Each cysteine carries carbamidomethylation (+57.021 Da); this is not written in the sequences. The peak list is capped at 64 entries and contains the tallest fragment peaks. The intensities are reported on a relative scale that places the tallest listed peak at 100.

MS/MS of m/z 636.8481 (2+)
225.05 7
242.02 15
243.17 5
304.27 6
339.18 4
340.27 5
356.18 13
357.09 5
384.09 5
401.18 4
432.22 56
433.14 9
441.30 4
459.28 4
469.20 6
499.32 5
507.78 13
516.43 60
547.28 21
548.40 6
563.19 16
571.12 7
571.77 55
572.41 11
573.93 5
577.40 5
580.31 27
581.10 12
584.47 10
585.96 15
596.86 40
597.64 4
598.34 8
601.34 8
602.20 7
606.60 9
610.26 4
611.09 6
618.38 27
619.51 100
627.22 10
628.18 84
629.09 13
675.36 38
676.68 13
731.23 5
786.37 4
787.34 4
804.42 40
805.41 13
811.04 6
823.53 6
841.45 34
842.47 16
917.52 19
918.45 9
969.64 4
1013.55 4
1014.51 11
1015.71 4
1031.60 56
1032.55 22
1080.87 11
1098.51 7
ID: IQNLEKDKER (very high, 99%)
Modified residues: none; Molecular formula: C53H93N17O19; Calculated monoisotopic mass: 1271.6834 Da; Protein's organism: Mus musculus
Fragment assignments: b2-NH3 (225.05), b2 (242.02), y2 (304.27), b3-NH3 (339.18), b3 (356.18), y3 (432.22), y3 iso1 (433.14), a4 (441.30), y7++ (459.28), b4 (469.20), y8++ (516.43), y4 (547.28), y4 iso1 (548.40), b5-H2O or y9++ (580.31), b5 (598.34), prec-H2O++ (628.18), y5 (675.36), y6-H2O (786.37), y6 (804.42), y6 iso1 (805.41), b7-H2O (823.53), b7 (841.45), b7 iso1 (842.47), y7 (917.52), y7 iso1 (918.45), b8 (969.64), y8-H2O (1013.55), y8-NH3 (1014.51), y8-NH3 iso1 (1015.71), y8 (1031.60), y8 iso1 (1032.55), b9 (1098.51)

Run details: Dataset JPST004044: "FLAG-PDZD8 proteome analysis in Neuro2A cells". The analysed material came from Mus musculus. The protease used was trypsin. MS instrument: LTQ Orbitrap. MS2 resolution: low (0.5 m/z tolerance).